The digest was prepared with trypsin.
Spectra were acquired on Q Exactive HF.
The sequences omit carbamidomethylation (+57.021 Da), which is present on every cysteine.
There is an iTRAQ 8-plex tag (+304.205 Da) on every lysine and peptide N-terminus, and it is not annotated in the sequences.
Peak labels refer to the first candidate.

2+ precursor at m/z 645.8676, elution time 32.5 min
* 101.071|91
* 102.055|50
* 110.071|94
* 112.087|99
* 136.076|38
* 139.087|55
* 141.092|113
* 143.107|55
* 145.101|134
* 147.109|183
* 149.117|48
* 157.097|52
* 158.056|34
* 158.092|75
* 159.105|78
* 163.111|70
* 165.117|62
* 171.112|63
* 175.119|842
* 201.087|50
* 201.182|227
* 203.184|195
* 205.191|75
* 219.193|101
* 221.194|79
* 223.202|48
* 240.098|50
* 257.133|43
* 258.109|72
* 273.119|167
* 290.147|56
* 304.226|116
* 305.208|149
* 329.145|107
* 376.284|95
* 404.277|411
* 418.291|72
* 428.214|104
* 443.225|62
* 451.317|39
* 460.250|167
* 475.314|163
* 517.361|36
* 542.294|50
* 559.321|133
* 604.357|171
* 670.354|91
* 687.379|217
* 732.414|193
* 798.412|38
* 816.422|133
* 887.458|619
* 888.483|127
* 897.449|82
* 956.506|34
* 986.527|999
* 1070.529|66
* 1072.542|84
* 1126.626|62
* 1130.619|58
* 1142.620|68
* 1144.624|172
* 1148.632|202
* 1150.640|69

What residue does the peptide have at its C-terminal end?
The residue is arginine (R).

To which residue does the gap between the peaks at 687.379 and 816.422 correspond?
The step is 129.043; glutamate (E) has residue mass 129.043 and matches it.

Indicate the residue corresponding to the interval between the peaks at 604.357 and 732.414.
A difference of 128.057 is observed; it matches glutamine (Q), residue mass 128.059.

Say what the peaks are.
immonium Q = 101.071, immonium E = 102.055, immonium R-NH3 = 112.087, int. VG = 157.097, y1-NH3 = 158.092, int. GI = 171.112, y1 = 175.119, int. AE = 201.087, int. EQ-H2O = 240.098, int. EQ = 258.109, y2-NH3 = 273.119, y2 = 290.147, int. AEQ = 329.145, a1 = 376.284, b1 = 404.277, int. AEQV = 428.214, y4-NH3 = 443.225, y4 = 460.250, b2 = 475.314, y5-NH3 = 542.294, y5 = 559.321, b3 = 604.357, y6-NH3 = 670.354, y6 = 687.379, b4 = 732.414, y7-H2O = 798.412, y7 = 816.422, y8 = 887.458

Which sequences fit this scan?
VAEQVGIDR
Confidence: 99%
Also possible: -